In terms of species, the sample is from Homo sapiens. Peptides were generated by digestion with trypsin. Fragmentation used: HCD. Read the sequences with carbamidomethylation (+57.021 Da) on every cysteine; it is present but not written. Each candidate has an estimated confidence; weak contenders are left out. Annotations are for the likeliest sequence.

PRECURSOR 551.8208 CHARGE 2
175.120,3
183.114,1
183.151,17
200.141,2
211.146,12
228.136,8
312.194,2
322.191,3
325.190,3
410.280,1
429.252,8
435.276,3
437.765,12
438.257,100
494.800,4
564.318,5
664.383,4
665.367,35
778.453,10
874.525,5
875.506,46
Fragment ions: y(7)^2 at 438.257 | y(7) at 875.506 | y(5) at 665.367 | int(LP-28) at 183.151 | int(LP) at 211.146 | y(6) at 778.453 | b(3) at 228.136 | y(7)-18^2 at 429.252 | y(4) at 564.318 | y(8)^2 at 494.800 | y(3) at 435.276 | b(4) at 325.190 | y(1) at 175.120 | y(2) at 322.191 | int(PIT) at 312.194 | a(3) at 200.141
Peptide candidates:
1. GGLPITQ[Deamidated]LFR 0.99
Formula: C51H83N13O14 | Theoretical neutral mass: 1101.6182 Da | Mass error: +8.0 ppm | Intensity explained: 92% | Bond coverage: 8 of 9 | Taxon: Homo sapiens